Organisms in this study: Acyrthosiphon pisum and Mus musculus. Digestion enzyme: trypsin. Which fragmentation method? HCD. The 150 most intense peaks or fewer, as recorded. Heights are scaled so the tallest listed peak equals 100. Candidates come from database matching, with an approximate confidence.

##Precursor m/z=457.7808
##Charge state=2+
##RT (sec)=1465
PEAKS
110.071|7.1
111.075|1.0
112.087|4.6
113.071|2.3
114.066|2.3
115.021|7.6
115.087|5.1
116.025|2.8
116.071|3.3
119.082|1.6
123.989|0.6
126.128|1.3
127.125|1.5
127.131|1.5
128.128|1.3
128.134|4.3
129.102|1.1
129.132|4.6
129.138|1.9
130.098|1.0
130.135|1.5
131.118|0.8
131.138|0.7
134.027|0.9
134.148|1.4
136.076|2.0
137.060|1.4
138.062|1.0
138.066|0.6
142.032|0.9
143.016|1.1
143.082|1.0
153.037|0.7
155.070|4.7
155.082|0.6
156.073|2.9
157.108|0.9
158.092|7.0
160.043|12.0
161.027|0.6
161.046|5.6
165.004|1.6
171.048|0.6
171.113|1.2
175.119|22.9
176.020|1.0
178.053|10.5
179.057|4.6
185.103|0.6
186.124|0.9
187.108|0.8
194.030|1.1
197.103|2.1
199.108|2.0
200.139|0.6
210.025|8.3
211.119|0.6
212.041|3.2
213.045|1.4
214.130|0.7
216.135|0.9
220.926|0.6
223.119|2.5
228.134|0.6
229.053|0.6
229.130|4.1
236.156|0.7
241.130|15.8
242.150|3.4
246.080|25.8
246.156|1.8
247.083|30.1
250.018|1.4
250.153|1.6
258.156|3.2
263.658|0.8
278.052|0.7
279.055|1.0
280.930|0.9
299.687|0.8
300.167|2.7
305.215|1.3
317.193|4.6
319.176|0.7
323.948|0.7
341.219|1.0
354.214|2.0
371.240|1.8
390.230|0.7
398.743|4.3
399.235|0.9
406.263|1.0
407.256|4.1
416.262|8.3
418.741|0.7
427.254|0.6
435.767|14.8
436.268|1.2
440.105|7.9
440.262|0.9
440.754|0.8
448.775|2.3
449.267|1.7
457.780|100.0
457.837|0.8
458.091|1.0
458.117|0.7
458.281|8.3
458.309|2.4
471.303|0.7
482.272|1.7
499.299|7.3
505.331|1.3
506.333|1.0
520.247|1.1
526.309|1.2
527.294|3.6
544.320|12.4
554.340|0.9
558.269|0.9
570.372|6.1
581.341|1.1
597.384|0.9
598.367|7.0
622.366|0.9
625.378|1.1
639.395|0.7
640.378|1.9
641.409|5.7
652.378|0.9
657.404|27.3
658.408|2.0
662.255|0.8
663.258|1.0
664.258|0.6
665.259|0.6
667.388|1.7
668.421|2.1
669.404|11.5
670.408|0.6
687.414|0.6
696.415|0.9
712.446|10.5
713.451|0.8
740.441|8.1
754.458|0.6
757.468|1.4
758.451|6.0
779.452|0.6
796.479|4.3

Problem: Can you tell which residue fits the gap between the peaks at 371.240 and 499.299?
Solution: Gap 128.059: glutamine (Q), residue mass 128.059.

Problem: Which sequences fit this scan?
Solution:
* TRLQVAAR, 99%

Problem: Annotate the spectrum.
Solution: 112.09 Imm-R-NH3, 115.09 int. AA-CO, 126.13 reporter, 127.13 reporter, 127.13 reporter, 128.13 reporter, 128.13 reporter, 129.13 reporter, 129.14 reporter, 130.14 reporter, 131.14 reporter, 134.15 reporter, 143.08 int. AA, 157.11 y1-H2O, 158.09 y1-NH3, 171.11 int. VA, 175.12 y1, 200.14 int. QV-CO, 228.13 int. QV, 229.13 y2-NH3, 241.13 b2-NH3, 242.15 int. LQ, 246.16 y2, 250.15 b4 2+, 258.16 b2, 299.69 b5 2+, 300.17 y3-NH3, 317.19 y3, 341.22 int. LQV, 354.21 b3-NH3, 371.24 b3, 398.74 y7-NH3 2+, 399.24 y4-NH3, 407.26 y7 2+, 416.26 y4, 448.78 parent-H2O 2+, 449.27 parent-NH3 2+, 457.78 parent 2+, 471.30 a4, 482.27 b4-NH3, 499.30 b4, 527.29 y5-NH3, 544.32 y5, 570.37 a5, 581.34 b5-NH3, 598.37 b5, 640.38 y6-NH3, 641.41 a6, 652.38 b6-NH3, 657.40 y6, 658.41 y6 isotope, 669.40 b6, 670.41 b6 isotope, 712.45 a7, 713.45 a7 isotope, 740.44 b7, 796.48 y7-NH3

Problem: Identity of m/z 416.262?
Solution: That's y4 at m/z 416.262, in other words the last 4 residues (VAAR), charge 1+.

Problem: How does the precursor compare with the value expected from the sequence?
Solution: The calculated value is m/z 457.7802, and the resulting error is +1.4 ppm.

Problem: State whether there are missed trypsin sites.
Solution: Uncut after R2; total 1.